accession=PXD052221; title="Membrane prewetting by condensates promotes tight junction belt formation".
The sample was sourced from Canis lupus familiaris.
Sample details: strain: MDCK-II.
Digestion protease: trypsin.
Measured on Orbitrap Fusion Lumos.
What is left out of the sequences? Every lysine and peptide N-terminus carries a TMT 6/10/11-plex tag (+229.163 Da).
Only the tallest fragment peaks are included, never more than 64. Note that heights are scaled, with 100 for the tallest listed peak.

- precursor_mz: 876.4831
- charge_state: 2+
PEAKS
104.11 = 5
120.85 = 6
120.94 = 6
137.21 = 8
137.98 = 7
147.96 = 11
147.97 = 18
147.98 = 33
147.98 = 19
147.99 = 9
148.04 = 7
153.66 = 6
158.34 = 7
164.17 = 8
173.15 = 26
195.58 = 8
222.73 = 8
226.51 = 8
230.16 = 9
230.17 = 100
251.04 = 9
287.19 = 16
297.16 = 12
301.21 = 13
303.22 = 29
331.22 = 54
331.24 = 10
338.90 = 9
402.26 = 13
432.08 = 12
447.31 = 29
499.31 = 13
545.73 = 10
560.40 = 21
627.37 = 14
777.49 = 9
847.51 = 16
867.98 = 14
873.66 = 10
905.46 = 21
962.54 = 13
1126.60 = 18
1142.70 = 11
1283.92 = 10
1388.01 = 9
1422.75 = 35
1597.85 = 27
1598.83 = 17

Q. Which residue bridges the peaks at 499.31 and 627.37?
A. The residue mass of glutamine (Q) is 128.06, which matches the gap of 128.06.

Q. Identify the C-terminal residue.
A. The residue is alanine (A).

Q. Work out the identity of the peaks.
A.
mz,ion
447.31,y2
560.40,y3
847.51,y6
962.54,y7
331.22,b1
499.31,b3
627.37,b4
905.46,b6
303.22,a1
297.16,PAQ internal
230.17,cleaved tag

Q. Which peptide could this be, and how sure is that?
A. {"TPAQYDASELKA": "99%"}